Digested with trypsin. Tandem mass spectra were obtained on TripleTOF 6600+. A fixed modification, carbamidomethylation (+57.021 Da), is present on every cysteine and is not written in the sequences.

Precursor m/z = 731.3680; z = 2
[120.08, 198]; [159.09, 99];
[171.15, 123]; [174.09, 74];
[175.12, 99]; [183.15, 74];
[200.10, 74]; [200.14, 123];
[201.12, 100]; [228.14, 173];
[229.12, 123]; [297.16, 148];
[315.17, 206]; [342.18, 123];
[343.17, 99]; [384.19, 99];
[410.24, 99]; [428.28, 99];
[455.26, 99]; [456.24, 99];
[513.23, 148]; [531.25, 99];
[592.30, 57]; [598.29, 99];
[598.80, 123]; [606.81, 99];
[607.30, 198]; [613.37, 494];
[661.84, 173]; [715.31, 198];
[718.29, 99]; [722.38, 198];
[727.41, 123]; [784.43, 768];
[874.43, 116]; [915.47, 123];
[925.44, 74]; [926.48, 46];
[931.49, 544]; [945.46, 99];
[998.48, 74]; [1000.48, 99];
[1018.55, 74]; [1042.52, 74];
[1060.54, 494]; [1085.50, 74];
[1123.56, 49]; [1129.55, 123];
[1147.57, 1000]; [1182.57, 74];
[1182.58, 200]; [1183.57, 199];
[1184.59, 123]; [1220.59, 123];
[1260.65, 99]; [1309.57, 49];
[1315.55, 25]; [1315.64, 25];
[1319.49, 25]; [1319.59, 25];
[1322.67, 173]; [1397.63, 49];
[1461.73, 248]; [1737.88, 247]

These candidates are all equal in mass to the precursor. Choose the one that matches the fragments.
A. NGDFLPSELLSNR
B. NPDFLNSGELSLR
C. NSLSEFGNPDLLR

Which one? C, NSLSEFGNPDLLR. Ion matches (b and y): 2 for A, 1 for B and 10 for C.

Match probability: 0.99
Marked peaks: 175.12 [y1], 613.37 [y5], 727.41 [y6], 784.43 [y7], 931.49 [y8], 1060.54 [y9], 1147.57 [y10], 1260.65 [y11], 315.17 [b3], 531.25 [b5], 1042.52 [y9-H2O], 1129.55 [y10-H2O], 297.16 [b3-H2O], 384.19 [b4-H2O], 513.23 [b5-H2O], 718.29 [b7-NH3], 174.09 [a2], 1461.73 [p], 201.12 [int SL], 229.12 [int DL], 120.08 [imm F]